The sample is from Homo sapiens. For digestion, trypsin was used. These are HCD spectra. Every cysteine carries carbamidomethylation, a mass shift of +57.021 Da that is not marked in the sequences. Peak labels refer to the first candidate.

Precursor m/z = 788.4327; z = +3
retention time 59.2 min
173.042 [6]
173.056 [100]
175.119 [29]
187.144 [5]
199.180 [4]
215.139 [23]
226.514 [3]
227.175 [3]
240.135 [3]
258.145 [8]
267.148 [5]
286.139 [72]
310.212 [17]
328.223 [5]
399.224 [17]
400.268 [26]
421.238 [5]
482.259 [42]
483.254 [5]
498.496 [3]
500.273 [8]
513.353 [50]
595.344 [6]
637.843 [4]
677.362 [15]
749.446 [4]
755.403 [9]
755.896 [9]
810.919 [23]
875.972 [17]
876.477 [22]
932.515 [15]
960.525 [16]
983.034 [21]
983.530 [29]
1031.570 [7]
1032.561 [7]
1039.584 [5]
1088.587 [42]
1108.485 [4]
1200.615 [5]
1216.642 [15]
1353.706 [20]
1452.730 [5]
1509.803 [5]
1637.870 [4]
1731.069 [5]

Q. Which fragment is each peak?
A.
y_1	175.119
y_3	400.268
y_4	513.353
y_8	960.525
y_9	1031.570
y_10	1088.587
y_11	1216.642
y_12	1353.706
y_12++	677.362
y_14	1509.803
y_14++	755.403
y_15	1637.870
y_16++	875.972
y_17++	932.515
y_18++	983.034
y_19++	1039.584
b_1	173.056
b_2	286.139
b_3	399.224
b_4	500.273
y_15-NH3++	810.919
b_4-H2O	482.259
b_5-H2O	595.344
a_2	258.145
LT-CO internal	187.144
IL-CO internal	199.180
LT internal	215.139
IL internal	227.175
ILT-H2O internal	310.212
ILT internal	328.223
y_16++ M+1	876.477
y_18++ M+1	983.530

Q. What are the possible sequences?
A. [Carbamyl]-EILTLLQGVHQGAGFQDIPKR (prob. 99%)

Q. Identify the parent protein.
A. Translin (TSN, Q15631), residues 37 to 57.

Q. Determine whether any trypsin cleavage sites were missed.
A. 1; cleavage was missed after K20.

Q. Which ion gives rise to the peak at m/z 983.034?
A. Assignment for m/z 983.034: y_18++, i.e. the last 18 residues (TLLQGVHQGAGFQDIPKR), charge 2+.

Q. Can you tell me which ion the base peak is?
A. m/z 173.056 is identified as b_1, representing the first residue (E), charge 1+.